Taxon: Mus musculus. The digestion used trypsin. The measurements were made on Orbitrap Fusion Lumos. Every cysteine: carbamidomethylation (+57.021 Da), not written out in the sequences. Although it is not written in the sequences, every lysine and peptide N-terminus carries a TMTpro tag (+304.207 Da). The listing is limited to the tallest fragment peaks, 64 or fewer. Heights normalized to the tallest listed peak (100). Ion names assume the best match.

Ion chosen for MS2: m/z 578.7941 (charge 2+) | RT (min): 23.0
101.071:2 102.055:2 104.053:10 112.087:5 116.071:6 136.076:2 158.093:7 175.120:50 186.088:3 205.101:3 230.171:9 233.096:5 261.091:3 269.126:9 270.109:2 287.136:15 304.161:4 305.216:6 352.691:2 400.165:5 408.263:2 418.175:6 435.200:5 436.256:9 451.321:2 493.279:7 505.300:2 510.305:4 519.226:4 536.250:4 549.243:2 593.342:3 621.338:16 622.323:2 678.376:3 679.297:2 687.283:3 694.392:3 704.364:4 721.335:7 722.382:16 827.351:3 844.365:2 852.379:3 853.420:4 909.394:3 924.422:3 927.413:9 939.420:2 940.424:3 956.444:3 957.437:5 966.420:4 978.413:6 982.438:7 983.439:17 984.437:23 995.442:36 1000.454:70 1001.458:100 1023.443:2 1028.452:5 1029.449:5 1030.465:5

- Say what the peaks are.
  175.12 [y1]; 304.16 [y2]; 435.20 [y3]; 536.25 [y4]; 721.34 [y6]; 436.26 [b1]; 493.28 [b2]; 621.34 [b3]; 722.38 [b4]; 853.42 [b5]; 158.09 [y1-NH3]; 287.14 [y2-NH3]; 418.18 [y3-NH3]; 519.23 [y4-NH3]; 704.36 [b4-H2O]; 408.26 [a1]; 593.34 [a3]; 694.39 [a4]; 101.07 [immonium Q]; 102.06 [immonium E]; 104.05 [immonium M]; 112.09 [immonium R-NH3]; 305.22 [intact tag]

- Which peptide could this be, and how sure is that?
  * MGQTMER 0.99

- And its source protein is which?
  Heterogeneous nuclear ribonucleoprotein M (Hnrnpm, Q9D0E1), residues 471 to 477.

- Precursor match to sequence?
  Calc. m/z 578.7923, error +3.1 ppm.